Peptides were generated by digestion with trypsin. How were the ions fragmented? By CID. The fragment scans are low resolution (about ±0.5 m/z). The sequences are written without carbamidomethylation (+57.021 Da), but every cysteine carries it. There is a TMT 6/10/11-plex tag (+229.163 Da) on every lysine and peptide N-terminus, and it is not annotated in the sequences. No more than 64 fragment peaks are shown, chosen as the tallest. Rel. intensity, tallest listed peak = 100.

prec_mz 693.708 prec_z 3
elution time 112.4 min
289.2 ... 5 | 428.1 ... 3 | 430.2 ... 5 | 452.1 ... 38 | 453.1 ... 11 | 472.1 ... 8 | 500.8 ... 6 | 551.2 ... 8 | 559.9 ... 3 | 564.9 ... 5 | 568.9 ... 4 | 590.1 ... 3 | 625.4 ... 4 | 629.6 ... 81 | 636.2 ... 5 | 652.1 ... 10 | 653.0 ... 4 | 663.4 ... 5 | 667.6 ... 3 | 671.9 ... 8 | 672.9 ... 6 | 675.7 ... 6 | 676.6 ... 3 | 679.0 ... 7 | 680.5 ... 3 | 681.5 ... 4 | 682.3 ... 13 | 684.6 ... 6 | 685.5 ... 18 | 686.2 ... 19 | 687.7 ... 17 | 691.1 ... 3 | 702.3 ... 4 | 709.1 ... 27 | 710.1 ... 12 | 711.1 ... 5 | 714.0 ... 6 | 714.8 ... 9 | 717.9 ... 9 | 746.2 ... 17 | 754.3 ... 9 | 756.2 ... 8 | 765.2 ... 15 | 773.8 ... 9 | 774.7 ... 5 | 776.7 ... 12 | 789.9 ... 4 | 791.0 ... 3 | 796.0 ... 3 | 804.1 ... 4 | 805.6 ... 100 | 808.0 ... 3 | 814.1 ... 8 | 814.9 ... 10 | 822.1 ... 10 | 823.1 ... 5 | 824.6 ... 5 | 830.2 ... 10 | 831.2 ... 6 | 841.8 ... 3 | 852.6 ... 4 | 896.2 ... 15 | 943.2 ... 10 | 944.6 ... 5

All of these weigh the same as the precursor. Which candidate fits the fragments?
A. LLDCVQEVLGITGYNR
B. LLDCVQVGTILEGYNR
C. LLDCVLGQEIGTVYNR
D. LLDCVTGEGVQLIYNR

Candidate C.

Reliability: high
Fragment matches: b13-H2O 2+ = 805.6; b9 2+ = 629.6; y3 = 452.1; y6 = 709.1; b10 2+ = 686.2; precursor-H2O 3+ = 687.7; b12 2+ = 765.2; b14 2+ = 896.2; y6 13C = 710.1; y3 13C = 453.1; b5 = 830.2; y5 = 652.1; y7 = 822.1; b6 = 943.2; b11 2+ = 714.8; b13 2+ = 814.1; y4 = 551.2; b5 13C = 831.2; y7 13C = 823.1; y5 13C = 653.0; y6-H2O = 691.1; a2 = 428.1